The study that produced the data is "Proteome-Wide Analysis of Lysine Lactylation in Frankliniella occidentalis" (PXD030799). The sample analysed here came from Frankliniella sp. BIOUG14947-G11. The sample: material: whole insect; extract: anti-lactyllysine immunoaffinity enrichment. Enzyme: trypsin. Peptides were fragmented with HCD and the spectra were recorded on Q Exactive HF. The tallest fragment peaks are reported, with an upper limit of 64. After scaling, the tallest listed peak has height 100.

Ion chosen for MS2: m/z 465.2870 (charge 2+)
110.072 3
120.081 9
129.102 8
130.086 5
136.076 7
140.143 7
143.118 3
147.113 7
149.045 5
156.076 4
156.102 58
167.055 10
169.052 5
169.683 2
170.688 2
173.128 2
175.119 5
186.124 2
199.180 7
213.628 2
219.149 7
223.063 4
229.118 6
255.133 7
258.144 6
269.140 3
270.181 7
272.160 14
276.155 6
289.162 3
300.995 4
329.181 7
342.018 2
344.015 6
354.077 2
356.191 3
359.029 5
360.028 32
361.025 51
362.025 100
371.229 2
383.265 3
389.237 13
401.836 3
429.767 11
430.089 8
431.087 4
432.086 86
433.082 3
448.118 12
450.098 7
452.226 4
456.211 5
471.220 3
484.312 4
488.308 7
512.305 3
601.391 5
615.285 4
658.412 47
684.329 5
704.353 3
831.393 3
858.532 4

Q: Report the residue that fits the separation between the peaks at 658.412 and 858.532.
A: Gap of 200.120 observed, consistent with residue mass 200.116 for lysine (K) with lactylation.

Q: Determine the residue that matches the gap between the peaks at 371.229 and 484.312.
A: The step is 113.083; leucine or isoleucine (L/I) has residue mass 113.084 and matches it.

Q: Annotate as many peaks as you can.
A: 129.10 = y(1)-H2O; 130.09 = y(1)-NH3; 147.11 = y(1); 255.13 = b(2)-NH3; 272.16 = b(2); 371.23 = b(3); 429.77 = y(7) 2+; 484.31 = b(4); 658.41 = y(6); 858.53 = y(7)

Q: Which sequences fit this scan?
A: AK[Lactyl]VLPTTK (prob. 90%)

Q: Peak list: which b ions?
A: b2, b3 and b4.